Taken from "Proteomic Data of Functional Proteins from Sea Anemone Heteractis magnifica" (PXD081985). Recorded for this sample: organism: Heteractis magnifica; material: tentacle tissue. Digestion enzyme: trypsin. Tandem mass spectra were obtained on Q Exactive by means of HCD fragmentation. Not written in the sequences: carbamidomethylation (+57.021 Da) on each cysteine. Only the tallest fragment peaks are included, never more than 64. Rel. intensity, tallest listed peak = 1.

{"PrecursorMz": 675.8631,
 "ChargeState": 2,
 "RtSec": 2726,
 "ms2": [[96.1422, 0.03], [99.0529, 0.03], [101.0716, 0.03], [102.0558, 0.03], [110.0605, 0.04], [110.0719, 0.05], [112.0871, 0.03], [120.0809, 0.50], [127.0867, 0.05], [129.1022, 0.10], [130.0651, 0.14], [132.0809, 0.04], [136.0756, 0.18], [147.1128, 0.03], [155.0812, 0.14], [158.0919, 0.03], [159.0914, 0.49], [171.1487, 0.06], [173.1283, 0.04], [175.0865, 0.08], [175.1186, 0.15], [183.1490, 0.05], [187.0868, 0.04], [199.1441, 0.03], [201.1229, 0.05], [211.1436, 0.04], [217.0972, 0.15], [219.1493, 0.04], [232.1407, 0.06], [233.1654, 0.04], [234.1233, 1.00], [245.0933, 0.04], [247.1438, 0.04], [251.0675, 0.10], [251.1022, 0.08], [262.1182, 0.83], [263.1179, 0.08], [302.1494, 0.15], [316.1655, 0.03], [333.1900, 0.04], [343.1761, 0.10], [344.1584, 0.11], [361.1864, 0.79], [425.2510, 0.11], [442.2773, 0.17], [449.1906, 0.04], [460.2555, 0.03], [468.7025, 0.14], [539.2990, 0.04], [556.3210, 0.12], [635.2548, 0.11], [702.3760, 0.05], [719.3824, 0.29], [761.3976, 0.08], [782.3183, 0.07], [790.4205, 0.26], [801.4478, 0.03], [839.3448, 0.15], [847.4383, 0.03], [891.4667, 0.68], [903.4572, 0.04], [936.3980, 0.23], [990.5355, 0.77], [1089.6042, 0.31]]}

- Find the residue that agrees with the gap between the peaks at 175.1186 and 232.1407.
  The residue matching the gap of 57.0221 is glycine (G), residue mass 57.0215.

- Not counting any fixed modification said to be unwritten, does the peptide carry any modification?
  No.

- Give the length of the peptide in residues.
  The peptide has 12 residues.

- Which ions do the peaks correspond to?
  112.0871 imm R-NH3 | 120.0809 imm F | 136.0756 imm Y | 158.0919 y1-NH3 | 171.1487 internal VV-CO | 173.1283 internal VT-CO | 175.1186 y1 | 183.1490 internal PL-CO | 199.1441 internal VV | 201.1229 internal VT | 211.1436 internal PL | 219.1493 internal FV-CO | 232.1407 y2 | 234.1233 a2 | 245.0933 b2-NH3 | 247.1438 internal FV | 262.1182 b2 | 333.1900 a3 | 343.1761 b3-H2O | 344.1584 b3-NH3 | 361.1864 b3 | 425.2510 y4-NH3 | 442.2773 y4 | 460.2555 b4 | 556.3210 y5 | 719.3824 y6 | 790.4205 y7 | 891.4667 y8 | 990.5355 y9 | 1089.6042 y10

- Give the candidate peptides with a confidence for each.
  1. NFVVTAYNPLGR (secure)